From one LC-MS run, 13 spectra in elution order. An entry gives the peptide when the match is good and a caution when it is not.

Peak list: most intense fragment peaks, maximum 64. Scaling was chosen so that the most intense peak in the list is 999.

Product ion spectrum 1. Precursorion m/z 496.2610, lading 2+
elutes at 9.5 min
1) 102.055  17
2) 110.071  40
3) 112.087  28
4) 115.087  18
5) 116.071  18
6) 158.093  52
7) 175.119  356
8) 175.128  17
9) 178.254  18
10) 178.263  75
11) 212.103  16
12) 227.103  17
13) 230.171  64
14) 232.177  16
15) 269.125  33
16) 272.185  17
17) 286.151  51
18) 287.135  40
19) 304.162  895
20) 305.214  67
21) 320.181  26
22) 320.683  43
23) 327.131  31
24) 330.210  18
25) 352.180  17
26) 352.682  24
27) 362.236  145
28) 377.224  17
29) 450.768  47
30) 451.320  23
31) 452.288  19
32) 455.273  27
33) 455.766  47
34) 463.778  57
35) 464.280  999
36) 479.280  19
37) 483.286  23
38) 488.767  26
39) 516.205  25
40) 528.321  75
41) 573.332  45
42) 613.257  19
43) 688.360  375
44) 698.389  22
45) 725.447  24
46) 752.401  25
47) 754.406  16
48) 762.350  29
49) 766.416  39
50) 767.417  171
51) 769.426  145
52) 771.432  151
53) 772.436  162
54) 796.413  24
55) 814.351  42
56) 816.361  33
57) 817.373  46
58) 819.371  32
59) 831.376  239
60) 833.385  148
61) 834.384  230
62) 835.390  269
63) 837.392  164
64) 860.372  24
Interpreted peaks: no assignments
Assignment: none found
Observed mass: 990.507 Da

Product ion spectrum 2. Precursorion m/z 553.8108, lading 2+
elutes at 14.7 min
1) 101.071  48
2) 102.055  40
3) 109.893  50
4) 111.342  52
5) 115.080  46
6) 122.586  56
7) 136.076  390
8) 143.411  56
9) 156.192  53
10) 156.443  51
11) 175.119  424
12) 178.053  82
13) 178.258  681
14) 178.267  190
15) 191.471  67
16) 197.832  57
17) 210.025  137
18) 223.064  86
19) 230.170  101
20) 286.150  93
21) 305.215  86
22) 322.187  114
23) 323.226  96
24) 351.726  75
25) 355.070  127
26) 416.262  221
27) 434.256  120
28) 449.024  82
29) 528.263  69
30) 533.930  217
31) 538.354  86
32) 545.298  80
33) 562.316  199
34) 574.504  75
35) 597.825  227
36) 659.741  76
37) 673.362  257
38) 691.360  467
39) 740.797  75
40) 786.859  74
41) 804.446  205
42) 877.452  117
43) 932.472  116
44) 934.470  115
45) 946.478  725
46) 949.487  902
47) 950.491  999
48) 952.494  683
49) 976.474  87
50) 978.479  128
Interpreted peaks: no assignments
Assignment: no peptide assigned
Observed mass: 1105.607 Da

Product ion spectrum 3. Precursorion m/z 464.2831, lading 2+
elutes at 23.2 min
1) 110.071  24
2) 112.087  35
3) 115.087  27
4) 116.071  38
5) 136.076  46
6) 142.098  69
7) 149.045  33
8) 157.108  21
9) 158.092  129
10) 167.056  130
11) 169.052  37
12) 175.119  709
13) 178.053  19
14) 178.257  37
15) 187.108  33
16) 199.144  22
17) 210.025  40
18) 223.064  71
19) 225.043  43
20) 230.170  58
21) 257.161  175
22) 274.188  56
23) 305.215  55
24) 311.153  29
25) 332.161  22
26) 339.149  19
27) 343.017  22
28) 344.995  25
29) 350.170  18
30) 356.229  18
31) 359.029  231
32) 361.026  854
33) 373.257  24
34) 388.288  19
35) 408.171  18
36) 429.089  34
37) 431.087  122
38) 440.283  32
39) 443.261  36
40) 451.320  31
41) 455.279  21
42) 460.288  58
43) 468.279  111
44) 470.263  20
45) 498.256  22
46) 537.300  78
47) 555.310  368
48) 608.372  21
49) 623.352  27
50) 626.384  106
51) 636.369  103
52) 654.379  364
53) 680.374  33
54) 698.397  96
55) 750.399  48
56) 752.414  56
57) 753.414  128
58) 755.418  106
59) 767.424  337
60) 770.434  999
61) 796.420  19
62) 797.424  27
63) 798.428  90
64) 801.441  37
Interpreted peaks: no assignments
Assignment: unidentified
Observed mass: 926.552 Da

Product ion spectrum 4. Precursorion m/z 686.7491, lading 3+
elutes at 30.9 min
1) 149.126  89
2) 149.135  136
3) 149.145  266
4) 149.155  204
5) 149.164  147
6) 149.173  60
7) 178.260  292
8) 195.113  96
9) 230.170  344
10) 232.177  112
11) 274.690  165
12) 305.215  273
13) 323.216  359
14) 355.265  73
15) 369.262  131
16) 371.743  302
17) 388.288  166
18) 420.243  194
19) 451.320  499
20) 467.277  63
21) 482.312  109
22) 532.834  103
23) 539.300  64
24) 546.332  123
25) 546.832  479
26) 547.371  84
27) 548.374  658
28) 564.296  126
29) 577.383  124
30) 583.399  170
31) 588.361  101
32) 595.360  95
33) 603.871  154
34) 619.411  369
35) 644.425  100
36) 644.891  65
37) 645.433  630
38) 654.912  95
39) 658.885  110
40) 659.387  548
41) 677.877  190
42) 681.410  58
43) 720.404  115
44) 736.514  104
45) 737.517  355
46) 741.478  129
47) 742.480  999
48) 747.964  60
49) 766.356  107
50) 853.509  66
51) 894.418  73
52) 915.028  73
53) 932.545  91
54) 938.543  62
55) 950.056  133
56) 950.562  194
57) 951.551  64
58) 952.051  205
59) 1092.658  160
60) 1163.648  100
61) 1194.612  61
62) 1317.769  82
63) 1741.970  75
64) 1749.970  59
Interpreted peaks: no assignments
Assignment: unidentified
Observed mass: 2057.225 Da

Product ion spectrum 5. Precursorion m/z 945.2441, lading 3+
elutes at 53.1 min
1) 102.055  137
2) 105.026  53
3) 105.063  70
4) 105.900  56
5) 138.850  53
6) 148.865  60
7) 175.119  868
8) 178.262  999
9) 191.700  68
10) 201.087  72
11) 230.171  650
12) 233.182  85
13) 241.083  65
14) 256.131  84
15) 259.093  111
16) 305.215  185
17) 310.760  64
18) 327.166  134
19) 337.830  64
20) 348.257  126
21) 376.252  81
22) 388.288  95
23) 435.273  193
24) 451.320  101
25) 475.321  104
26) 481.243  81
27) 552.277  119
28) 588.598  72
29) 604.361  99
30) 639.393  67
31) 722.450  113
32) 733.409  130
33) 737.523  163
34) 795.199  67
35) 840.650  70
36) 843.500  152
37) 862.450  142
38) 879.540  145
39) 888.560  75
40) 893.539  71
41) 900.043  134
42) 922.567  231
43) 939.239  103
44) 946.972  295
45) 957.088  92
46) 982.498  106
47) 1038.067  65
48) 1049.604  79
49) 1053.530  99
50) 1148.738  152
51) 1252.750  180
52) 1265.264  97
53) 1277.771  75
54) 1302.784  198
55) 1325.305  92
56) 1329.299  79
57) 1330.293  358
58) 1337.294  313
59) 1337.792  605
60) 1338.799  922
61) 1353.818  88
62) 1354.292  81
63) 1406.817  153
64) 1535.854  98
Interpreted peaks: no assignments
Assignment: no confident match
Observed mass: 2832.710 Da

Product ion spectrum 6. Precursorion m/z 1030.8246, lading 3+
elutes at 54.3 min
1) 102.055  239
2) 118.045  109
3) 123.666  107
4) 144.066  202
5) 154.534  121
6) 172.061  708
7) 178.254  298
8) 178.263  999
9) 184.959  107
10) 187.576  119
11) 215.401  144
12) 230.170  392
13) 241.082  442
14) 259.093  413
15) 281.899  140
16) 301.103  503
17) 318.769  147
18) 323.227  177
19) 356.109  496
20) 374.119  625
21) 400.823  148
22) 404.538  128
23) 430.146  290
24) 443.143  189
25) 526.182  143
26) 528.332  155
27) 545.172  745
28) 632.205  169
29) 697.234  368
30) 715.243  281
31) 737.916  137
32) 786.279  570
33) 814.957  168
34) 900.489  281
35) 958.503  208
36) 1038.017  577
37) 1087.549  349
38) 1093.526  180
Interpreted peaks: no assignments
Assignment: none found
Observed mass: 3089.452 Da

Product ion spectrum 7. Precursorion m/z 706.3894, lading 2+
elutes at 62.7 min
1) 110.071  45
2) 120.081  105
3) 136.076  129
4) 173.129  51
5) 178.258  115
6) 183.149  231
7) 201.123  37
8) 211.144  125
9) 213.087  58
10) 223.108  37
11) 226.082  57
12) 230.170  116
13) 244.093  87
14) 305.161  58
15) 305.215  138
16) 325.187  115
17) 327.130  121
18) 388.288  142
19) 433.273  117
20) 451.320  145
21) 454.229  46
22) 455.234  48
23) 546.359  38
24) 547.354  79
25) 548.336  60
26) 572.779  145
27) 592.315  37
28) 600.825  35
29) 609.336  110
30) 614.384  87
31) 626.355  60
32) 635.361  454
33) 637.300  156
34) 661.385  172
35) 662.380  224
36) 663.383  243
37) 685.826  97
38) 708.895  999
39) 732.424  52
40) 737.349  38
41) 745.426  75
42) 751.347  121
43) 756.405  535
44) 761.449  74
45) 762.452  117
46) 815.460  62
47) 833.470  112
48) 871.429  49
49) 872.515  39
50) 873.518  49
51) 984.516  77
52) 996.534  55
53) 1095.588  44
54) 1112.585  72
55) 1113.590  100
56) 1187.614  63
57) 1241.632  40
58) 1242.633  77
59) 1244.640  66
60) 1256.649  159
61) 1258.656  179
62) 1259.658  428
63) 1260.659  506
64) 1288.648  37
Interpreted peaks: no assignments
Assignment: no reliable match
Observed mass: 1410.764 Da

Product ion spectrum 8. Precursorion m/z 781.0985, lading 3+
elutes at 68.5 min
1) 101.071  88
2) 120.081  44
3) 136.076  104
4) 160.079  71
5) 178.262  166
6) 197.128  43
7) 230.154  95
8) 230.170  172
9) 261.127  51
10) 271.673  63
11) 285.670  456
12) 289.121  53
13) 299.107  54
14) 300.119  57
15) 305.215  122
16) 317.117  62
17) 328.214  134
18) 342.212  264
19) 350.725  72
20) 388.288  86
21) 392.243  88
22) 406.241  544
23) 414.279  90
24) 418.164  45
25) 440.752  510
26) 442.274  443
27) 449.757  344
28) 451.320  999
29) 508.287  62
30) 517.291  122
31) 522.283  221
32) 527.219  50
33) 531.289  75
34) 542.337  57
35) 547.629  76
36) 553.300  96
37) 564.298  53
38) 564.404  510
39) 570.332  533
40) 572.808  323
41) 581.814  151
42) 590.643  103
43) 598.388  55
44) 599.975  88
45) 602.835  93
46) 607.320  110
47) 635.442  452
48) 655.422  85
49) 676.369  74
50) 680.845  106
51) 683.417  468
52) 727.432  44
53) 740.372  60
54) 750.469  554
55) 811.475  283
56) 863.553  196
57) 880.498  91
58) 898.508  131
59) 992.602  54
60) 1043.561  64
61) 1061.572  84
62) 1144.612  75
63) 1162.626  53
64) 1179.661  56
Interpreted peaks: no assignments
Assignment: no reliable match
Observed mass: 2340.274 Da

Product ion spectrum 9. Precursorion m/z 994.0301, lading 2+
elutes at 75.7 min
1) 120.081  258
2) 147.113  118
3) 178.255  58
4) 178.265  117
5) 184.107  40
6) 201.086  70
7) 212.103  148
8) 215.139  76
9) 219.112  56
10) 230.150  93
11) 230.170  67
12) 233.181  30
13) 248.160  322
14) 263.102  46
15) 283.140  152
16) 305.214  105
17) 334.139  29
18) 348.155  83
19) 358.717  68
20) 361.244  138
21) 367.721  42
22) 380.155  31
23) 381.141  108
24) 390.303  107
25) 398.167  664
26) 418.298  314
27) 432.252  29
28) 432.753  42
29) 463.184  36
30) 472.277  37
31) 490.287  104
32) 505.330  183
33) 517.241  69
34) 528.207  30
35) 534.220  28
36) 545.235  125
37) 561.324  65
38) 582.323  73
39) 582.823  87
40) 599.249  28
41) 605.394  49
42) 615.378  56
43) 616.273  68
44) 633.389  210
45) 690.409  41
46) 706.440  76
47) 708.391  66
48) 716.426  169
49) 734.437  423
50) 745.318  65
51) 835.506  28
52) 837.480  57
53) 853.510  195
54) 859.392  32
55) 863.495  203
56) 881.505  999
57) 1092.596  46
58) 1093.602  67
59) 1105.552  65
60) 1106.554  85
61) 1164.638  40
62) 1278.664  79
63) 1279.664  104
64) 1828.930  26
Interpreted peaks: no assignments
Assignment: unidentified
Observed mass: 1986.046 Da

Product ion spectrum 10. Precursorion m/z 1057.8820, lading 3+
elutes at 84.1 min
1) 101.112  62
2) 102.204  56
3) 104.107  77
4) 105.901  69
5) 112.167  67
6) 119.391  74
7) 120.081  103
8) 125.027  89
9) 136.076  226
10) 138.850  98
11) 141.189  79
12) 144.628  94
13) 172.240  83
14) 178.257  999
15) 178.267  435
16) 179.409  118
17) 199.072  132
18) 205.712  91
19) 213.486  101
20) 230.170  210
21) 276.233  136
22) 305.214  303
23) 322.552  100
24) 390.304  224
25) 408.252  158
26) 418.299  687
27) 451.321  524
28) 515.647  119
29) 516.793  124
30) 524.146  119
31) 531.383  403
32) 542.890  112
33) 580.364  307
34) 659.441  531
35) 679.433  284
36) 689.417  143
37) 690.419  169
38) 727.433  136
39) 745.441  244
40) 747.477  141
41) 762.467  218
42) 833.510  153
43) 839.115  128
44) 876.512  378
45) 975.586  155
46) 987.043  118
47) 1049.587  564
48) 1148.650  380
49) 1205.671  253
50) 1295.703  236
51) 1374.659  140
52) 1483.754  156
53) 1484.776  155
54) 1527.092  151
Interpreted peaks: no assignments
Assignment: unassigned
Observed mass: 3170.624 Da
Some peaks fit a peptide that may have been co-isolated: [TMTpro]-ILQSSSEVGYDAM[Oxidation]LGDFVNM[Oxidation]VEK[TMTpro] [z=3] - y1 451.321, b2 531.383, y2 580.364, b3 659.441, y3 679.433, b5 833.510, b7 1049.587, b8 1148.650, b9 1205.671, b11 1483.754

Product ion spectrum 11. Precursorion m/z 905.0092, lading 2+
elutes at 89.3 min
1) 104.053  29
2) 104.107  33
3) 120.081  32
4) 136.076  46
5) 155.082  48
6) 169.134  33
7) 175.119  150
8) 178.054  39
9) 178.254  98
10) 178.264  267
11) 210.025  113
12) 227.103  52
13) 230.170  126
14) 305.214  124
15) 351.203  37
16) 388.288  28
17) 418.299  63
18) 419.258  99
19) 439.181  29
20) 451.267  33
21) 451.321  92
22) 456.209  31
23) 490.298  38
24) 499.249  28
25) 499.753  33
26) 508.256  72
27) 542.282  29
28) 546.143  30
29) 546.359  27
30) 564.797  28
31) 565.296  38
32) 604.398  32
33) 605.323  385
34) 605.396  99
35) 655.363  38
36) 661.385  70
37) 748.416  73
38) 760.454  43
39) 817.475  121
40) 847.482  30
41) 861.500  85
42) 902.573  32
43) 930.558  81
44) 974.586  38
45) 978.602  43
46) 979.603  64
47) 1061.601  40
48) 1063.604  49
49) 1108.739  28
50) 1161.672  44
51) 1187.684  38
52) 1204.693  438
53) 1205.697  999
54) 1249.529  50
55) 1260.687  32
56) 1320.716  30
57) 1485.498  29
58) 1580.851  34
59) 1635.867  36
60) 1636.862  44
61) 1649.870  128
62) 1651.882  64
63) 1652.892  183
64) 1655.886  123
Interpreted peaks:
| m/z | ion |
|---|---|
| 1204.693 | y10 |
| 605.323 | b3 |
| 175.119 | y1 |
| 305.214 | tag ion |
| 419.258 | b1 |
| 136.076 | immonium Y |
| 978.602 | y8 |
| 655.363 | internal PETTLL |
| 490.298 | b2 |
| 451.267 | y3 |
| 542.282 | internal PETTL |
Assignment: [TMTpro]-NADPETTLLVYLR
Certainty: more likely than not
Alternative assignments: -
Observed mass: 1808.004 Da
Probably mixed in: [TMTpro]-IQDVGLMPMGGMVPGPVSAAAPASEAAEEEDVPK[TMTpro]QK[TMTpro] [z=5] - y1 451.321, b2 546.359, b3 661.385, b4 760.454, b5 817.475, b6 930.558, b7 1061.601, y4 1108.739

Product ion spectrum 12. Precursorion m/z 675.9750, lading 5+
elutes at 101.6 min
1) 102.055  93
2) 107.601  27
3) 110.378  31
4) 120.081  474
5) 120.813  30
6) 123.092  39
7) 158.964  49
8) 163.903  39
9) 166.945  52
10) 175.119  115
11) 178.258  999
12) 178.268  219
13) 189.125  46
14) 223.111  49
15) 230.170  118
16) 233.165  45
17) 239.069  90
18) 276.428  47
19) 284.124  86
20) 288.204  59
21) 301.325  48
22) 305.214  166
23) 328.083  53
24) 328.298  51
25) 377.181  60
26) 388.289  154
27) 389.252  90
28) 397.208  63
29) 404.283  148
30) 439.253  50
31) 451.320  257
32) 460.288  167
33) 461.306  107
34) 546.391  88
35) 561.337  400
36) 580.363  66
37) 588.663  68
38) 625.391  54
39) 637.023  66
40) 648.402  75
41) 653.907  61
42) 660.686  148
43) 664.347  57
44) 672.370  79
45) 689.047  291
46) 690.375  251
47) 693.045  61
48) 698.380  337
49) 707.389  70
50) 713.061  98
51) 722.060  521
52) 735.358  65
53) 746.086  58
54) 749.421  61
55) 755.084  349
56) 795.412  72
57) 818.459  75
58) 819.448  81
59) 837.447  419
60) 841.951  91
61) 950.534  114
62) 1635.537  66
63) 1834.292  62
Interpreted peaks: no assignments
Assignment: unassigned
Observed mass: 3374.839 Da

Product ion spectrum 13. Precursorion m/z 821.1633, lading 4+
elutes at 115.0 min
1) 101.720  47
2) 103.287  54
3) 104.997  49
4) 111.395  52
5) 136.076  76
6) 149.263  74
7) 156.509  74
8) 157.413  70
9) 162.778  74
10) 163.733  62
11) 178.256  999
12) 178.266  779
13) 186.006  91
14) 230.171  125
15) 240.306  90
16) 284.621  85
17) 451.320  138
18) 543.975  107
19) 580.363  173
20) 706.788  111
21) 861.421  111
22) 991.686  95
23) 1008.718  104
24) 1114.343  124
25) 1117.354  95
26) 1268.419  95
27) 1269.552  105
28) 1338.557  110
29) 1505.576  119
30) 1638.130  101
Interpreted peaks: no assignments
Assignment: unassigned
Observed mass: 3280.624 Da

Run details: The sample was obtained from Mus musculus. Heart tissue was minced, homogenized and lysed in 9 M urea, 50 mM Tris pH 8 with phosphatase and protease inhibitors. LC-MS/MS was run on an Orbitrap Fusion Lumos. Digestion was done with trypsin. Data were collected with HCD fragmentation on Orbitrap Fusion Lumos.